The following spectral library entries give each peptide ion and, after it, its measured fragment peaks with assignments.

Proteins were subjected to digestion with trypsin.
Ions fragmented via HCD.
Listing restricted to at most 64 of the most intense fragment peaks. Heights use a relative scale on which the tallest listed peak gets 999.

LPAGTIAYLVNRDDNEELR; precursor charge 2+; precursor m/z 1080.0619
156.113	64	?
158.092	175	y1-NH3
169.097	268	internal PA
169.132	58	?
175.119	999	y1
183.149	293	a2
185.128	85	internal IA
197.128	90	internal TI-H2O
211.144	185	b2
212.102	92	?
213.159	63	internal LV
215.138	67	internal TI
216.097	63	internal NE-CO
226.118	363	internal PAG
227.102	67	?
234.124	155	?
235.107	90	internal AY
244.092	86	internal NE
254.149	87	?
262.119	126	?
264.170	70	b3-H2O
271.175	119	y2-NH3
282.180	82	b3
283.140	98	?
284.196	67	?
288.203	773	y2
299.171	98	?
309.155	418	?
327.166	244	internal PAGT
334.176	86	?
339.201	71	b4
348.192	86	internal IAY
373.134	54	internal NEE
375.203	61	?
394.244	67	?
412.256	102	a5
417.246	147	y3
422.239	232	b5-H2O
440.249	162	b5
493.275	81	?
511.287	83	internal PAGTIA
525.340	80	?
643.305	94	y5-NH3
660.331	517	y5
775.357	377	y6
873.367	60	y7-NH3
890.384	154	y7
1023.506	67	y18++
1071.053	61	prec-H2O++
1071.545	168	prec-NH3++
1143.491	68	y9-NH3
1242.576	82	y10-NH3
1287.744	79	?
1384.748	135	b13
1475.697	59	?
1499.788	172	b14
1501.764	91	?
1518.713	58	y12-NH3
1519.714	102	y12-NH3 isotope
1589.743	77	y13-NH3
1590.760	107	y13-NH3 isotope
1743.872	67	?
1844.919	82	?
1871.912	76	b17
Estimated probability: 0.99

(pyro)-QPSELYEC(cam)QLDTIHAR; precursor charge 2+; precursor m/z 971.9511
136.075	174	Y immonium
158.092	41	y1-NH3
170.045	33	?
171.076	81	?
175.119	296	y1
178.064	36	?
181.061	34	?
181.096	110	a2
189.087	147	internal SE-CO
197.128	30	internal TI-H2O
199.071	311	internal SE-H2O
209.089	204	b2
212.102	62	?
213.087	29	?
215.139	39	internal TI
217.082	999	internal SE
226.116	32	?
240.097	68	?
241.081	66	?
243.133	52	internal EL
244.094	37	?
246.156	181	y2
249.159	62	internal LY-CO
258.108	35	?
265.116	35	internal YE-CO
268.128	60	a3
272.069	37	?
277.154	40	internal LY
278.113	49	b3-H2O
284.160	141	?
289.096	84	internal C(cam)Q
293.112	56	internal YE
296.123	201	b3
312.154	62	internal SEL-H2O
323.182	39	?
330.165	217	internal SEL
352.197	29	internal TIH
366.188	155	y3-NH3
379.161	85	?
383.214	277	y3
397.171	175	a4
400.127	42	?
407.155	227	b4-H2O
425.166	517	b4
453.141	34	internal YEC(cam)
492.244	43	?
496.298	91	y4
510.255	41	a5
520.239	48	b5-H2O
538.250	188	b5
580.321	30	y5-NH3
597.346	357	y5
712.372	146	y6
825.458	118	y7
936.490	46	y8-NH3
953.516	79	y8
1096.517	31	y9-NH3
1113.545	187	y9
1224.582	38	y10-H2O
1225.572	45	y10-NH3
1242.587	193	y10
1244.578	60	?
1405.648	189	y11
1518.734	39	y12
Estimated probability: 0.99